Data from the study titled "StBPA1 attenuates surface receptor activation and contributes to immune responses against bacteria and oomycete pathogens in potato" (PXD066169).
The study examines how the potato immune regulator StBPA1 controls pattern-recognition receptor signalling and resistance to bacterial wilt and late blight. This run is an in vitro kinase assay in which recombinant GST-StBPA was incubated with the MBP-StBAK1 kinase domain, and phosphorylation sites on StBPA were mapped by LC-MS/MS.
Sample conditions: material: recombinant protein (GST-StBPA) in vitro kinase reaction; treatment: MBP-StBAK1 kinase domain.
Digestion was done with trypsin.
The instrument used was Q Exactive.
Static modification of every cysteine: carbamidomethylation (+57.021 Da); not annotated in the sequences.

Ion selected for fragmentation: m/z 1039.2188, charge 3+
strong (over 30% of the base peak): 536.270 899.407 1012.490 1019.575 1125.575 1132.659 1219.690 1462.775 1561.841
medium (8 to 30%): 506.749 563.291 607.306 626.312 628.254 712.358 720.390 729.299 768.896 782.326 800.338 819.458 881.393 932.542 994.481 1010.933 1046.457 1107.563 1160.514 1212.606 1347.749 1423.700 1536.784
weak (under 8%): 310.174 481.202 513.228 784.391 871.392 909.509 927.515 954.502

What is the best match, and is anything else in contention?
DPQSAETAVLLSGATIVDQSISIVLAPEYK [99%]

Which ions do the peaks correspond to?
310.174  y(2)
481.202  b(5)-H2O
513.228  internal PQSAE
536.270  y(4)
607.306  y(5)
628.254  b(6)
720.390  y(6)
729.299  b(7)
782.326  b(8)-H2O
800.338  b(8)
819.458  y(7)
881.393  b(9)-H2O
899.407  b(9)
932.542  y(8)
994.481  b(10)-H2O
1012.490  b(10)
1019.575  y(9)
1107.563  b(11)-H2O
1125.575  b(11)
1132.659  y(10)
1212.606  b(12)
1219.690  y(11)
1347.749  y(12)
1423.700  b(15)-H2O
1462.775  y(13)
1536.784  b(16)-H2O
1561.841  y(14)

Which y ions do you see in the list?
y2, y4, y5, y6, y7, y8, y9, y10, y11, y12, y13 and y14.